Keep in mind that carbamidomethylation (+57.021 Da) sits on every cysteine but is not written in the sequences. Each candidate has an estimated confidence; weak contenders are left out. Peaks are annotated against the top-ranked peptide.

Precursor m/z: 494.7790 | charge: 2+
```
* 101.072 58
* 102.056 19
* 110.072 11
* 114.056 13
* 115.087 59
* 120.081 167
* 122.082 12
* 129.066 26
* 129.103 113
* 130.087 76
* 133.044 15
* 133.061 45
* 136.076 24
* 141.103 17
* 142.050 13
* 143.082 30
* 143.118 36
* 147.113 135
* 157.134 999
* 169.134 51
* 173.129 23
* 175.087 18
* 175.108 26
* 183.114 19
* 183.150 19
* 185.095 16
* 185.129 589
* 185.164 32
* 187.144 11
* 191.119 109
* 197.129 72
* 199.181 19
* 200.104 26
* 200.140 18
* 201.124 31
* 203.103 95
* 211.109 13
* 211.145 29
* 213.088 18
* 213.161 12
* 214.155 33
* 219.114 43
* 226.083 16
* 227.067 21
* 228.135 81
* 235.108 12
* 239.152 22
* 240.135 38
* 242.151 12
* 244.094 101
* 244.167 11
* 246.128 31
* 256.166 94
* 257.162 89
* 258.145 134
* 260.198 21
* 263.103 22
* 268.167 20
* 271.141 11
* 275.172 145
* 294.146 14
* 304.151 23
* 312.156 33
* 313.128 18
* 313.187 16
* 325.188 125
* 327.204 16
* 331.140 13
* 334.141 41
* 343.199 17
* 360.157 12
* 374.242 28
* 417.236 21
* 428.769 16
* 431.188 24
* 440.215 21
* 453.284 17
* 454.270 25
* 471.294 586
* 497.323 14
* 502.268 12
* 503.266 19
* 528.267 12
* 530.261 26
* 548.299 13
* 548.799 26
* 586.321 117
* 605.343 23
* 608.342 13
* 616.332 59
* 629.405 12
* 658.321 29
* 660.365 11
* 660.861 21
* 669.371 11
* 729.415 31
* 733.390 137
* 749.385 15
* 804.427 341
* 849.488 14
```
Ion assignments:
ion	m/z
y1 +K	147.113
y2 +Q	275.172
y3 +V	374.242
y4 +P	471.294
y5 +D	586.321
y6 +F	733.390
y7 +A	804.427
b2 +AL	185.129
b3 +A	256.166
y1-H2O	129.103
y1-NH3	130.087
y2-H2O	257.162
y2-NH3	258.145
y4-H2O	453.284
y4-NH3	454.270
a2	157.134
internal-PV-CO	169.134
internal-AF-CO	191.119
internal-PV	197.129
internal-VQ-CO	200.140
internal-DP	213.088
internal-AF	219.114
internal-VQ	228.135
internal-FD-CO	235.108
internal-FD	263.103
internal-DPV	312.156
internal-PVQ	325.188
internal-AFD	334.141
internal-FDP	360.157
internal-DPVQ	440.215
imm(Q)	101.072
imm(F)	120.081
Ranked matches:
#1 ALAFDPVQK | 0.99
Theoretical neutral mass: 987.5389 Da
Explained intensity: 74%
Cleavages seen: 7 of 8

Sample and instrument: Sampled organism(s): Homo sapiens. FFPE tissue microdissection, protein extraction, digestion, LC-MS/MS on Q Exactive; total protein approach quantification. Note that fragmentation was by HCD.